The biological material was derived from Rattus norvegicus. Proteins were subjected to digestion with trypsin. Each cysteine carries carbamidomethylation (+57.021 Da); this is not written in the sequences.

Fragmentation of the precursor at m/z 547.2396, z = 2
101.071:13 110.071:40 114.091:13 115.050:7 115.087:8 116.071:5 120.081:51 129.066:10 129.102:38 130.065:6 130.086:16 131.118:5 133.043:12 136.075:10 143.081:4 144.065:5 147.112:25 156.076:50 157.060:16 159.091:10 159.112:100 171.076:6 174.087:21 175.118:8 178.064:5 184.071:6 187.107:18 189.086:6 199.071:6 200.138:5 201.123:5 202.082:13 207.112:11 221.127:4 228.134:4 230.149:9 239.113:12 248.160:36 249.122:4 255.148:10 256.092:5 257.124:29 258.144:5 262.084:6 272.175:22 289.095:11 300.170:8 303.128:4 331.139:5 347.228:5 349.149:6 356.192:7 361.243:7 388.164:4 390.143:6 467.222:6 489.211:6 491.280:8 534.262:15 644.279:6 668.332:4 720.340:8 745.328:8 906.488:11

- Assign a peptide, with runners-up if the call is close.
  NSFTCQVTH
Reliability: very high, 99%

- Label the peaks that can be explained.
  {"120.08": "immonium F", "156.08": "y1", "110.07": "immonium H", "257.12": "y2", "174.09": "a2", "101.07": "immonium Q", "202.08": "b2", "133.04": "immonium C(cam)", "239.11": "y2-H2O", "745.33": "y6", "356.19": "y3", "644.28": "y5", "390.14": "TCQ internal", "184.07": "b2-H2O", "489.21": "TCQV internal", "467.22": "y4-NH3", "349.15": "b3", "331.14": "b3-H2O", "388.16": "CQV internal"}

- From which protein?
  Ig lambda-2 chain C region (P20767), residues 81 to 89 (not unique: other genes encoding it, 1).

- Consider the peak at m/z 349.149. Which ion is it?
  m/z 349.149 corresponds to b3, i.e. the first 3 residues (NSF), charge 1+.

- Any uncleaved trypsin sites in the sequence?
  None present.